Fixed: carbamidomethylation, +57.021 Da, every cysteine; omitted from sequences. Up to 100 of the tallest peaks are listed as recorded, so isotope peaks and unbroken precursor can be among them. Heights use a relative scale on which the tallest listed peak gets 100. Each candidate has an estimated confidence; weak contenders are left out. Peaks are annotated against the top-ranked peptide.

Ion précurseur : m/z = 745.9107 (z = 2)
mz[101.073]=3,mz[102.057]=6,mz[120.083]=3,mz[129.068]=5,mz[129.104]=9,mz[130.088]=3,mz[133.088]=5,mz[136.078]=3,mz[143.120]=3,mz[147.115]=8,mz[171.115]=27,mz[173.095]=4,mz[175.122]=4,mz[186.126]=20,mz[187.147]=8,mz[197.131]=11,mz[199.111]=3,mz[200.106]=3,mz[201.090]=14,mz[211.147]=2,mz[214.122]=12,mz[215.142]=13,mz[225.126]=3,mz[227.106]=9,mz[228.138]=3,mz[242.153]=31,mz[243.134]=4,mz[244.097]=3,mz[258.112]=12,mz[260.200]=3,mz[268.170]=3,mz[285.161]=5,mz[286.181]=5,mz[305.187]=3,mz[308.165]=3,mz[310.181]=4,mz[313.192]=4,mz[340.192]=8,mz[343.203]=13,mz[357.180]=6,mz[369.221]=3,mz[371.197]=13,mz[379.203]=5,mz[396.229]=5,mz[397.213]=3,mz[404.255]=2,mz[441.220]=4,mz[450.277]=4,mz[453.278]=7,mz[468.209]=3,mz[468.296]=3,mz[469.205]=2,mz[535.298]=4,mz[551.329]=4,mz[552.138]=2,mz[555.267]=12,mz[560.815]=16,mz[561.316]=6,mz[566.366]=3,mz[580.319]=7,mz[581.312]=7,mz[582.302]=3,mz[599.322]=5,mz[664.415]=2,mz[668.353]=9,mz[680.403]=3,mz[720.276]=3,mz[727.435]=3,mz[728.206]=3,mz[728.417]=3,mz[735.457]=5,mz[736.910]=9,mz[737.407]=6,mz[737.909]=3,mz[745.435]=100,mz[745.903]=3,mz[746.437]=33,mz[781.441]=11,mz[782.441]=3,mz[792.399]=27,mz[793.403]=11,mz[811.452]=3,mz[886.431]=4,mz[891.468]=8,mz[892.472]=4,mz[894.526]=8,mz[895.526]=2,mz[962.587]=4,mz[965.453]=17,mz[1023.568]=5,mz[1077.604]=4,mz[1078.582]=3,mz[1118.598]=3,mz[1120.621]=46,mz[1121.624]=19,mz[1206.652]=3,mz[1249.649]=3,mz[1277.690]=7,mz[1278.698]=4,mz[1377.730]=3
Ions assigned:
* 147.115 = y1+
* 310.181 = y2+
* 441.220 = y3+
* 555.267 = y4+
* 668.353 = y5+
* 781.441 = y6+
* 894.526 = y7+
* 1023.568 = y8+
* 1120.621 = y9+
* 560.815 = y9++
* 1377.730 = y12+
* 171.115 = b2+
* 242.153 = b3+
* 371.197 = b4+
* 129.104 = y1-H2O+
* 130.088 = y1-NH3+
* 143.120 = a2+
* 343.203 = a4+
* 736.910 = p-H2O++
* 258.112 = internal-GAE
* 340.192 = internal-PEI
* 453.278 = internal-PEIL
* 566.366 = internal-PEILI
* 680.403 = internal-PEILIN
* 102.057 = E immonium
* 136.078 = Y immonium
* 561.316 = y9++ isotope
* 737.407 = p-H2O++ isotope
* 737.909 = p-H2O++ 2nd isotope
* 782.441 = y6+ isotope
* 895.526 = y7+ isotope
* 1121.624 = y9+ isotope
Assignment: LGAEPEILINMYK
Estimated confidence: confident
Molecular formula: C68H111N15O20S; Matched intensity: 40%; Bond coverage: 12 of 12; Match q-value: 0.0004; Residues whose order the peaks leave open: none
Probable co-eluting peptide: NVAEDGGIALFVGTK, 2+, precursor 745.90. Ions: b2+ 214.122, b3+ 285.161, y3+ 305.187, y4+ 404.255, y5+ 551.329, y6+ 664.415, y10+ 962.587, y11+ 1077.604, y12+ 1206.652, y13+ 1277.690

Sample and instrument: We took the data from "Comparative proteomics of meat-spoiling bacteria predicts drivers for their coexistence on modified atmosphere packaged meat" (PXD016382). Sample conditions: material: bacterial cells; medium: meat simulation medium; time: exponential growth phase. Enzyme used for proteolysis: trypsin. Recorded with HCD fragmentation (instrument: Q Exactive HF-X).